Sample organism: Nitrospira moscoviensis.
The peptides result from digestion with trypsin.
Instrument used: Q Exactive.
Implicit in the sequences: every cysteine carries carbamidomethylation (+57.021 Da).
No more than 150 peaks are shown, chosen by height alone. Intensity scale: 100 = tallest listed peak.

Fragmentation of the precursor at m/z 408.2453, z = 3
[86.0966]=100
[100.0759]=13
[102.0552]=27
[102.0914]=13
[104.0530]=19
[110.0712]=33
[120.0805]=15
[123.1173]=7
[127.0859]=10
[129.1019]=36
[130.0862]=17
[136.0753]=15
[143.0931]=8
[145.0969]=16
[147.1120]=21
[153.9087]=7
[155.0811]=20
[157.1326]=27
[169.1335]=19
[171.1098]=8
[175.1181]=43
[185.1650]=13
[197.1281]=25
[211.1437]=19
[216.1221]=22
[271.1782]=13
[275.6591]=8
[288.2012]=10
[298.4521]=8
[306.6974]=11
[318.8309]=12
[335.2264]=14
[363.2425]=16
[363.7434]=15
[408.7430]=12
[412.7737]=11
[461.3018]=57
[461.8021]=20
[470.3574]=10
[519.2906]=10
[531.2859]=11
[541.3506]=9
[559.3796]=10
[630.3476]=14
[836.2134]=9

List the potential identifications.
1. ATEPVLAPIRR, probability 0.99

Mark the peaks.
175.1181 is y1, 541.3506 is y4, 271.1782 is y4^2, 306.6974 is y5^2, 363.2425 is y6^2, 412.7737 is y7^2, 461.3018 is y8^2, 155.0811 is b2-18, 145.0969 is a2, 86.0966 is L/I immonium, 102.0552 is E immonium, 461.8021 is y8^2+i

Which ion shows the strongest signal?
The annotation at m/z 86.0966 is L/I immonium, which stands for the immonium ion of leucine or isoleucine.

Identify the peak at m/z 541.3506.
The ion y4 gives the peak at m/z 541.3506; it corresponds to the last 4 residues (PIRR), charge 1+.

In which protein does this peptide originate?
YggT family protein (NITMOv2_0632, A0A0K2G7Y5), residues 50 to 60.

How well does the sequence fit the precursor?
The theoretical value, m/z 408.2471, yields a relative error of -4.3 ppm.